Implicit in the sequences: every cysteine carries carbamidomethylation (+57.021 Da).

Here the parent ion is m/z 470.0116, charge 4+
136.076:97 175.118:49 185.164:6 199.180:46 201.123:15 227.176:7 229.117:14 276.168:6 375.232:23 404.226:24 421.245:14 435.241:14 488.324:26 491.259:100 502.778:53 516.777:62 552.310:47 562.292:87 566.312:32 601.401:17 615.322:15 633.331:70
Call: DKRLENLYVLAASQTR
Estimated probability: 99%
Competing matches: none
Modifications: none | Mass error: +0.3 ppm | Backbone bonds with an ion: 9 of 15 | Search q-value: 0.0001 | Taxon: Pseudomonas putida | Observed mass: 1876.017 Da
Annotation:
491.259,y4
136.076,Y immonium
562.292,y5
633.331,y6
516.777,b8²⁺
175.118,y1
552.310,y10-H2O²⁺
566.312,b9²⁺
404.226,y3
615.322,y6-H2O
435.241,b7²⁺
276.168,y2

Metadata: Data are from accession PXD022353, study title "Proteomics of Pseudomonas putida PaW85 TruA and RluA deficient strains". The biological material was derived from Pseudomonas putida KT2440. Conditions of this sample: strain: PaW85 (KT2440 isogenic); material: whole cells; genotype: truA deletion; medium: M9 glucose + casamino acids; time: mid-log phase. Digestion enzyme: trypsin. Recorded on LTQ Orbitrap XL.